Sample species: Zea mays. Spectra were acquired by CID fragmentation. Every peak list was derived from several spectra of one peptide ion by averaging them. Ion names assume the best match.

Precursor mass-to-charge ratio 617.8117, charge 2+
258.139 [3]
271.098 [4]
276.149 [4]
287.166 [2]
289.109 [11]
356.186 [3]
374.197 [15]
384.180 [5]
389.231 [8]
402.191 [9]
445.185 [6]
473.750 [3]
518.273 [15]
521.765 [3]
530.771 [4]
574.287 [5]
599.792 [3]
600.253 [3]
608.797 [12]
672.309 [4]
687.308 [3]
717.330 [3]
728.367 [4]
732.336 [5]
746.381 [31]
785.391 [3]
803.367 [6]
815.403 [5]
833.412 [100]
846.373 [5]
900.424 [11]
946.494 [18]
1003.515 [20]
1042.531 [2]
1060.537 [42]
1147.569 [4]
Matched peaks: 833.412 [y7] | 1060.537 [y10] | 746.381 [y6] | 1003.515 [y9] | 946.494 [y8] | 518.273 [y4] | 374.197 [a5] | 608.797 [precursor-H2O++] | 289.109 [b4] | 402.191 [b5] | 389.231 [y3] | 445.185 [int(SEVE)] | 384.180 [b5-H2O] | 815.403 [y7-H2O] | 574.287 [y11++] | 846.373 [b9] | 276.149 [y2] | 530.771 [y10++] | 728.367 [y6-H2O] | 271.098 [b4-H2O] | 1147.569 [y11] | 258.139 [y2-H2O] | 473.750 [y8++] | 717.330 [b8] | 600.253 [b7-H2O] | 521.765 [y10-H2O++] | 1042.531 [y10-H2O]
Top candidate: SSGGLSEVEIEK
Probability: 99%
Chemical formula: C51H87N13O22
Intensity explained: 90%
Bond coverage: 9 of 11
Order taken from the database: E7-V8, E11-K12